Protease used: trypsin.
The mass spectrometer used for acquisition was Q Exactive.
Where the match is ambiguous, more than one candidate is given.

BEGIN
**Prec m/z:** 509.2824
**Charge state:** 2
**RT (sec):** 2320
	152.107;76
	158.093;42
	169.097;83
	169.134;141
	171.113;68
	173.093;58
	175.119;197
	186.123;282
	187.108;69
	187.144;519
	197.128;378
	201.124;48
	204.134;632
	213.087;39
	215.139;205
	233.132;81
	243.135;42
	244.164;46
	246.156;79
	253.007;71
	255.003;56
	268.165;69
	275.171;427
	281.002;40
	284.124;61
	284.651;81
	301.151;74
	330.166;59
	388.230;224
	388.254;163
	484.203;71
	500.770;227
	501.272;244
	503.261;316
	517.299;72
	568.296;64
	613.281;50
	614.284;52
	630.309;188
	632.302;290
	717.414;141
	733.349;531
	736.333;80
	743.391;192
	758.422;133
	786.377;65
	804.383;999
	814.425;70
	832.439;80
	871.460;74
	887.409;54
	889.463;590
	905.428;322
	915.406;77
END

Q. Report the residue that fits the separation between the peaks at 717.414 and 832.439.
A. Spacing 115.025 -> aspartate (D), residue mass 115.027.

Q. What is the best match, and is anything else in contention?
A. KGDSLELAGK (0.99)

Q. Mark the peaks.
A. 204.134 (y2); 275.171 (y3); 388.254 (y4); 517.299 (y5); 717.414 (y7); 832.439 (y8); 889.463 (y9); 186.123 (b2); 301.151 (b3); 501.272 (b5); 630.309 (b6); 743.391 (b7); 814.425 (b8); 871.460 (b9); 187.108 (y2-NH3); 169.097 (b2-NH3); 284.124 (b3-NH3); 613.281 (b6-NH3); 500.770 (precursor-NH3++); 330.166 (int(SLE))
Likely also present: LTATEDAAAR (2+), giving 175.119 (y1); 215.139 (b2); 246.156 (y2); 388.230 (y4); 503.261 (y5); 632.302 (y6); 733.349 (y7); 804.383 (y8); 905.428 (y9)